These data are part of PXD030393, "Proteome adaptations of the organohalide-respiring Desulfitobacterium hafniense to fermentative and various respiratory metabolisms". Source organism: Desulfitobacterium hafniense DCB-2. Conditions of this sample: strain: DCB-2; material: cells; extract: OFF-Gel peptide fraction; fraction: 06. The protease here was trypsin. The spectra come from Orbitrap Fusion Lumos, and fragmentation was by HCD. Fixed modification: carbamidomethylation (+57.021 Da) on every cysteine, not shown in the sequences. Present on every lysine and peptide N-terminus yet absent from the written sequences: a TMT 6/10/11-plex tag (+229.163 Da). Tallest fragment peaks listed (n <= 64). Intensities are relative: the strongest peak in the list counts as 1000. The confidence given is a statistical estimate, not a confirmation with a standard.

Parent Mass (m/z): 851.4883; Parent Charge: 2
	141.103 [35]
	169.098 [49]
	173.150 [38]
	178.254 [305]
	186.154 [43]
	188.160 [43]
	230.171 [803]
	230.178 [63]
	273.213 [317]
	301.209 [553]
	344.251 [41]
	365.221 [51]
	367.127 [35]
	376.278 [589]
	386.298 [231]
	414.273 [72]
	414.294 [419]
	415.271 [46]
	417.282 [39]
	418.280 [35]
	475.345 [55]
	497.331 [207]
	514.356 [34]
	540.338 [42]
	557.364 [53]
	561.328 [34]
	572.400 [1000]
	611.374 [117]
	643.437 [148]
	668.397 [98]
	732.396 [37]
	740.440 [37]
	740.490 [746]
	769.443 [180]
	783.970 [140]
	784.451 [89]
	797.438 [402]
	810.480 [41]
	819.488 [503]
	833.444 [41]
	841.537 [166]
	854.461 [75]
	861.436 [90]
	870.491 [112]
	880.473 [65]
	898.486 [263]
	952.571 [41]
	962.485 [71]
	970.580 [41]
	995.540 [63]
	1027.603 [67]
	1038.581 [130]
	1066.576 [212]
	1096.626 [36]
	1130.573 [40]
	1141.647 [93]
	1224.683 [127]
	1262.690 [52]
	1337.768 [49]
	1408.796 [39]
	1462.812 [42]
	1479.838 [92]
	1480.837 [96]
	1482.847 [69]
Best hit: ALM(ox)NGETPAPVK
Assignment confidence: 0.50
Alternative assignments: AIM(ox)NGETPAPVK 0.50
Neutral mass: 1700.962 Da
Ion assignments (top candidate): 141.103 (PA-28 internal), 169.098 (PA internal), 230.171 (cleaved tag), 273.213 (a1), 301.209 (b1), 365.221 (PAPV internal), 376.278 (y1), 386.298 (a2), 414.294 (b2), 475.345 (y2), 497.331 (b3-64), 561.328 (b3), 572.400 (y3), 611.374 (b4-64), 643.437 (y4), 668.397 (b5-64), 732.396 (b5), 740.490 (y5), 797.438 (b6-64), 819.488 (prec-64^2), 833.444 (a6), 841.537 (y6), 861.436 (b6), 898.486 (b7-64), 952.571 (y7-18), 962.485 (b7), 970.580 (y7), 995.540 (b8-64), 1027.603 (y8), 1066.576 (b9-64), 1130.573 (b9), 1141.647 (y9), 1224.683 (y10-64), 1337.768 (y11-64)